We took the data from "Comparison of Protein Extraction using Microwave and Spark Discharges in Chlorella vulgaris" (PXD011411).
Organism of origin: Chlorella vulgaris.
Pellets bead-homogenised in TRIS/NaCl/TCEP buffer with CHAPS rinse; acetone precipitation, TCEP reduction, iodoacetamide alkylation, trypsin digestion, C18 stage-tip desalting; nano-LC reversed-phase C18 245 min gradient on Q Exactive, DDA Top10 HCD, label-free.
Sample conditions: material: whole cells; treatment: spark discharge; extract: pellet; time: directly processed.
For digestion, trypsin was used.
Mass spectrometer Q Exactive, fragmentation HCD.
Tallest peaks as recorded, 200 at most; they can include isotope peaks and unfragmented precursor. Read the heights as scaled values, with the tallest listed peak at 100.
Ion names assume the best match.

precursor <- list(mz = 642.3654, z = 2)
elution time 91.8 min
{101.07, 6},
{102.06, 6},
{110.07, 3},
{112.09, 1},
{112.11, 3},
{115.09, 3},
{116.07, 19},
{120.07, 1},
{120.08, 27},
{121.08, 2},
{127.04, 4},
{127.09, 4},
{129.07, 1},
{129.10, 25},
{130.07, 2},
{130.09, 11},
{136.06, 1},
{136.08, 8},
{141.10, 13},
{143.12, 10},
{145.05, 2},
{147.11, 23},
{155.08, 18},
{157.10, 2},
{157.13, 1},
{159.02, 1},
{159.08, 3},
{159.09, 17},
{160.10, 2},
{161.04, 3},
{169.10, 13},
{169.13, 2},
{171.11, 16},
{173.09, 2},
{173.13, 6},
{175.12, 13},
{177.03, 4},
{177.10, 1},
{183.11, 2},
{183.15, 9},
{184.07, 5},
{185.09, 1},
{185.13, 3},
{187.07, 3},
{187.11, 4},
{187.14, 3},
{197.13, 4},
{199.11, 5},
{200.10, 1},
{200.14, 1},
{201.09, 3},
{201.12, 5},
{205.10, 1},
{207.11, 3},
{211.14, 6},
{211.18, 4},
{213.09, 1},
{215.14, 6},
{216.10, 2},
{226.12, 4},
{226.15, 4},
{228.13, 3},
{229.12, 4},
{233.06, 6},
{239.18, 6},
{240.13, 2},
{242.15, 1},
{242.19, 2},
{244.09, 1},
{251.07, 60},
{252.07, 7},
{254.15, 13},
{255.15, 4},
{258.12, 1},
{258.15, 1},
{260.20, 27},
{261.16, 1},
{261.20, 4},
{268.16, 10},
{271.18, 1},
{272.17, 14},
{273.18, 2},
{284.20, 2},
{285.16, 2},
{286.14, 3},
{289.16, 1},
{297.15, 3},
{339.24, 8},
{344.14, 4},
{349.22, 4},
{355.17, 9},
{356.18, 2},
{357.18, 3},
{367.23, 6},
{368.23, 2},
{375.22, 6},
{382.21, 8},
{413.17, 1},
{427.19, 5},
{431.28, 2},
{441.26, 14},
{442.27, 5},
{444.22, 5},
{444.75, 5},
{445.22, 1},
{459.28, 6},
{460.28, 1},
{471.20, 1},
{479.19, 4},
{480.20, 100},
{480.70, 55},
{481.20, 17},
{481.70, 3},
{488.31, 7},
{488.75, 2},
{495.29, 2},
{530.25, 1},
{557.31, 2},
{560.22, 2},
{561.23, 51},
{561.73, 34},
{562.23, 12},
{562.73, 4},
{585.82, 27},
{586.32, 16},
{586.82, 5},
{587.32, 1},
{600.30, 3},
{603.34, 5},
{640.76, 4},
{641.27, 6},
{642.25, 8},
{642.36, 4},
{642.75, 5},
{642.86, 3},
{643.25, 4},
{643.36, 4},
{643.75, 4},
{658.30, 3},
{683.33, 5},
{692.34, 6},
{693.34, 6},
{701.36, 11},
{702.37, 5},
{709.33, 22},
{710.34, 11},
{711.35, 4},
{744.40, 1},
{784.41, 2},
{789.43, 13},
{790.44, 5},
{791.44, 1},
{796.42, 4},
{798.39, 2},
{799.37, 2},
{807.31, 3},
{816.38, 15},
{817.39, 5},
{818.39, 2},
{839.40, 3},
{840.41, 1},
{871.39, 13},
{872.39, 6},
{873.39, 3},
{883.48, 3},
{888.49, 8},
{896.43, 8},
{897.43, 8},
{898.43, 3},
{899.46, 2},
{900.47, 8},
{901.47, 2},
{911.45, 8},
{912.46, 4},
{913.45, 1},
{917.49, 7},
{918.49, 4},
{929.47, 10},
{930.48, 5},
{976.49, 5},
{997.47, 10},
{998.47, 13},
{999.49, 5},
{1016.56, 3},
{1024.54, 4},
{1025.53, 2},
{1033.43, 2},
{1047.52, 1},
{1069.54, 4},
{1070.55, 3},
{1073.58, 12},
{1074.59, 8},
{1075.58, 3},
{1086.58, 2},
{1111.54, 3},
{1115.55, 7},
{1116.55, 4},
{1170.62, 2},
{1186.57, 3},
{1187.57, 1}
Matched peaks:
147.11 y1
260.20 y2
375.22 y3
488.31 y4
603.34 y5
789.43 y7
917.49 y8
1016.56 y9
1073.58 y10
1170.62 y11
585.82 y11(2+)
211.14 b2
268.16 b3
367.23 b4
495.29 b5
796.42 b8
1024.54 b10
129.10 y1-H2O
130.09 y1-NH3
242.19 y2-H2O
900.47 y8-NH3
183.15 a2
339.24 a4
101.07 immonium Q
261.20 y2+i
368.23 b4+i
586.32 y11(2+)+i
586.82 y11(2+)+2i
587.32 y11(2+)+3i
790.44 y7+i
791.44 y7+2i
918.49 y8+i
1074.59 y10+i
1075.58 y10+2i
Best hit: LPGVQSVDIDLK, 99%
Formula: C57H98N14O19
Calculated mass: 1282.7133 Da
Error: +2.3 ppm
Matched intensity: 21%
Backbone bonds with an ion: 10 of 11
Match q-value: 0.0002
Protein match: HMA domain-containing protein (D9Q98_003584, A0A9D4TTC5)
Protein positions: 26-37
Taxon: Chlorella vulgaris
Order not fixed by the main ion series: S6-V7
Likely also present: VAITGFGSFEPR (2+), giving b2 171.11, y1 175.12, y2 272.17, b3 284.20, b5 442.27, y6 692.34, y7 839.40, y8 896.43, y9 997.47